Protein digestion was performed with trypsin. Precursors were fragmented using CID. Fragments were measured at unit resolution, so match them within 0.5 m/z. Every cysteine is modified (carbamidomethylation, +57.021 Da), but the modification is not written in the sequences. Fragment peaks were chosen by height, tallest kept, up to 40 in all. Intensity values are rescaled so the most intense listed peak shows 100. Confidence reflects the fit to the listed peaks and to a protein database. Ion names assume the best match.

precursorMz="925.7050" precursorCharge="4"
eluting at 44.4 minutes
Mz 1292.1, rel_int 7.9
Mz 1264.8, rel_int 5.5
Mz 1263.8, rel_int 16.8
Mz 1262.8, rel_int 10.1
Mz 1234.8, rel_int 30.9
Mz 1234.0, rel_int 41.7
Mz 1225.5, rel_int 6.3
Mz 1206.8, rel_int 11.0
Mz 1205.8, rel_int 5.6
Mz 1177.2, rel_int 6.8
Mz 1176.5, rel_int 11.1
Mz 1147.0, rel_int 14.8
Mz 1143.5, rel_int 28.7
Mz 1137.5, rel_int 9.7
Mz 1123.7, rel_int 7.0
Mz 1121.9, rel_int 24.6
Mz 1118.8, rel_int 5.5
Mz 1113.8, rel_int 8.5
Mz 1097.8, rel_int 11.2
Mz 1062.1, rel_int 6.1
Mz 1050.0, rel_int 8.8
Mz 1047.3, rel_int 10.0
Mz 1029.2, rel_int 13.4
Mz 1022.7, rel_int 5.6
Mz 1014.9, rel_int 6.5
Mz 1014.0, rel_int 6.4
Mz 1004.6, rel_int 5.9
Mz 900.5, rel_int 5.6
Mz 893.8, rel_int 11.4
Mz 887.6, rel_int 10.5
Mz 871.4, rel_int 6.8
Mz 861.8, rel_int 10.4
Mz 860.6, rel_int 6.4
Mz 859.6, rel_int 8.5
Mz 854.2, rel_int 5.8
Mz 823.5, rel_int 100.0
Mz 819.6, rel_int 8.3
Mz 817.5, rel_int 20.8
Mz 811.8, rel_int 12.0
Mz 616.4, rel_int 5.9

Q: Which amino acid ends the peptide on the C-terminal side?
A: Arginine, symbol R.

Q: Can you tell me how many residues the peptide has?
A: Peptide length = 33 residues.

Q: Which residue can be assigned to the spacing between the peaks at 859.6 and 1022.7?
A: The gap equals 163.1 and corresponds to tyrosine (Y), which has a residue mass of 163.1.

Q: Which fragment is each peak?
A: y5 (616.4), b7 (819.6), y22³⁺ (823.5), y7 (859.6), y23³⁺ (861.8), b25³⁺ or y24-NH3³⁺ (893.8), y15²⁺ (900.5), y17²⁺ (1014.0), y8 (1022.7), b28³⁺ (1029.2), y28³⁺ (1047.3), y18²⁺ (1050.0), y30³⁺ (1113.8), b10 (1118.8), y20²⁺ (1121.9), y9 (1123.7), y31³⁺ (1147.0), a11 (1205.8), b11 or y22²⁺ (1234.0)

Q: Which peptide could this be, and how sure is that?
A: {"VYVSLKESVLDPQGSAVQHALHSMTYNEVQDVR": "high, 99%"}

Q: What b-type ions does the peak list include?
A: b7, b10 and b28.